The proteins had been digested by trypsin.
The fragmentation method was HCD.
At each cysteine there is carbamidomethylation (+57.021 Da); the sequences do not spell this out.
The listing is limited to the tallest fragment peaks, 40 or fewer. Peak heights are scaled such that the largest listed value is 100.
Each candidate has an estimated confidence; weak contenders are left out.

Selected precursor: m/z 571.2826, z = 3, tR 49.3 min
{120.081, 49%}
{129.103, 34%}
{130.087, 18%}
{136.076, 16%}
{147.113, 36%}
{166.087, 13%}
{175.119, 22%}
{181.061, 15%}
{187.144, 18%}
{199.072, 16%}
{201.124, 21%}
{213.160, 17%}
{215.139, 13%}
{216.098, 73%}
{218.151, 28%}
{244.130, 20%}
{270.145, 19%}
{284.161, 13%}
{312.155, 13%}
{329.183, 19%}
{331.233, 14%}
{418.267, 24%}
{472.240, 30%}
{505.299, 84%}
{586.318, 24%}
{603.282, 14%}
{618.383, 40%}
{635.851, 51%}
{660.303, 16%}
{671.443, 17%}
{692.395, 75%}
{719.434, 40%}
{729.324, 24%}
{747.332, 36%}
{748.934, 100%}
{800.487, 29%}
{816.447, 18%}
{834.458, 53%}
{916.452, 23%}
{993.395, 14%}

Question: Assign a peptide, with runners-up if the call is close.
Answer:
  KDEVMGSMDTLSSLAK (99%)

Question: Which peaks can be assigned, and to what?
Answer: 505.299 y5, 834.458 y8, 719.434 y7, 618.383 y6, 147.113 y1, 747.332 b7, 129.103 y1-18, 472.240 b4, 218.151 y2, 729.324 b7-18, 418.267 y4, 201.124 y2-17, 244.130 b2, 816.447 y8-18, 187.144 internal-TL-28, 130.087 y1-17, 660.303 b6, 331.233 y3, 603.282 b5, 993.395 b9, 215.139 internal-TL

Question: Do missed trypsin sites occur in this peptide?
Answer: 1 skipped, after K1.

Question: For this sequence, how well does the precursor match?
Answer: The expected m/z is 571.2796, making the error +5.3 ppm.

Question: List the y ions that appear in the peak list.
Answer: y1, y2, y3, y4, y5, y6, y7 and y8.

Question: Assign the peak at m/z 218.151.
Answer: You are looking at y2 at m/z 218.151, which corresponds to the last 2 residues (AK), charge 1+.